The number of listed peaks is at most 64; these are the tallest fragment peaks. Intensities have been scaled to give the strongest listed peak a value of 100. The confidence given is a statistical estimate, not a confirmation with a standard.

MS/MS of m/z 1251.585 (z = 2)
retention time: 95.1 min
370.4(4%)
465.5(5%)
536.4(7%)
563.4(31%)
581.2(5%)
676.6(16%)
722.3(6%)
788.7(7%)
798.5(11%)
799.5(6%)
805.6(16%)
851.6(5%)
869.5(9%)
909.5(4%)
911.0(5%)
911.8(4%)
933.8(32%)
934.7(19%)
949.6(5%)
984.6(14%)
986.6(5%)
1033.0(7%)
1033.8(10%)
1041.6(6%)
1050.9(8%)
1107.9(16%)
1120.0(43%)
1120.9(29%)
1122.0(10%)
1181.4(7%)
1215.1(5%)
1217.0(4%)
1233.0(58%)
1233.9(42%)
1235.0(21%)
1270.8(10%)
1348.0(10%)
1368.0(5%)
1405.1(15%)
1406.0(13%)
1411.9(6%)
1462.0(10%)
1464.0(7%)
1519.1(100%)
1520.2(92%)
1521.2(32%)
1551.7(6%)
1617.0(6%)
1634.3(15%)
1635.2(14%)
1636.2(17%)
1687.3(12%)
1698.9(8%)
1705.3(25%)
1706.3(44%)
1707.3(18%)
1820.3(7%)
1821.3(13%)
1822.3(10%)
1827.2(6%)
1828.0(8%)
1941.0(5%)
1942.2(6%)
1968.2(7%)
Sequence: AAFDMFDADGGGDISVKELGTVMR
Confidence in the match: 99%
Modified residues: none
Formula: C107H168N28O37S2
Calculated mass: 2501.1567 Da
Bond coverage: 15 of 23
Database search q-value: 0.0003
Measured neutral mass: 2501.155 Da
Order not fixed by the main ion series: A1-M5, G20-R24
Identified fragments:
m/z 563.4: y5
m/z 676.6: y6
m/z 805.6: y7
m/z 933.8: y8
m/z 1033.0: y9
m/z 1120.0: y10
m/z 1233.0: y11
m/z 1348.0: y12
m/z 1405.1: y13
m/z 1462.0: y14
m/z 1519.1: y15
m/z 1634.3: y16
m/z 1705.3: y17
m/z 1820.3: y18
m/z 536.4: b5
m/z 798.5: b7
m/z 869.5: b8
m/z 984.6: b9
m/z 1041.6: b10
m/z 1270.8: b13
m/z 1827.2: b18
m/z 788.7: y7-NH3
m/z 1215.1: y11-H2O
m/z 1617.0: y16-NH3
m/z 851.6: b8-H2O
m/z 1551.7: b16-H2O
m/z 799.5: b7 M+1
m/z 934.7: y8 M+1
m/z 1120.9: y10 M+1
m/z 1233.9: y11 M+1
m/z 1406.0: y13 M+1
m/z 1520.2: y15 M+1
m/z 1635.2: y16 M+1
m/z 1828.0: b18 M+1

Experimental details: The six runs appear to be processed protein search outputs from a series of related acquisitions on one instrument. The digestion used trypsin. Expect fragment mass errors of up to 0.5 m/z.